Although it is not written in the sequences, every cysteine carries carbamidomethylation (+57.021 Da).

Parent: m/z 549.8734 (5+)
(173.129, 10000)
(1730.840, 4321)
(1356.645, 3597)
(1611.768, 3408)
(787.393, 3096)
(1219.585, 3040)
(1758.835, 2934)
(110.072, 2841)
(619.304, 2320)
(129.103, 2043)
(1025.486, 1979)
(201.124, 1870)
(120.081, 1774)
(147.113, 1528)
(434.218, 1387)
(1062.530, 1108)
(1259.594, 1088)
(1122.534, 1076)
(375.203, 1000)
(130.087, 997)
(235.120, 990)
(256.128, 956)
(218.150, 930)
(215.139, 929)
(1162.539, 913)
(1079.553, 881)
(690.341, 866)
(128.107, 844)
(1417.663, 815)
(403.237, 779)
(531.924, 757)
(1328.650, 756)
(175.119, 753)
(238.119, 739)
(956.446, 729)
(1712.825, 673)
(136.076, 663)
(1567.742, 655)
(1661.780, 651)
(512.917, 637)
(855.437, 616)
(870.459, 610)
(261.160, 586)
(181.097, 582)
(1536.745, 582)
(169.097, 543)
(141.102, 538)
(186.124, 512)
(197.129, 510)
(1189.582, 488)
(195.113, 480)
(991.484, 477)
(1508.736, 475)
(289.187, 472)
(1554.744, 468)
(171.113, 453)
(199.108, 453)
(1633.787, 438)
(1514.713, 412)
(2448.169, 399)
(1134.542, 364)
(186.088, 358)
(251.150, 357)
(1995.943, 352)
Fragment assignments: 147.113 = y1+ | 218.150 = y2+ | 289.187 = y3+ | 619.304 = y6+ | 690.341 = y7+ | 787.393 = y8+ | 991.484 = y10+ | 1189.582 = y12+ | 2448.169 = y23+ | 201.124 = b2+ | 129.103 = y1-H2O+ | 130.087 = y1-NH3+ | 173.129 = a2+ | 238.119 = internal PTG-H2O | 256.128 = internal PTG | 110.072 = imm. H | 120.081 = imm. F | 136.076 = imm. Y
Plausible peptides:
1. TVPPHIGRPDYADHPTGFPASENAAK (prob. 90%)
Mods: none
Calculated mass: 2744.3307 Da
Intensity explained: 41%
Bonds covered: 10 of 25
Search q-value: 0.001
Residues whose order the peaks leave open: T1-V2, P4-H14, P15-T16, G17-F18, S21-N23

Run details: The study covers Spodoptera frugiperda and Trichoplusia ni. Proteolysis was carried out with trypsin. Fragment peaks have been charge-reduced to 1+ wherever their charge could be determined.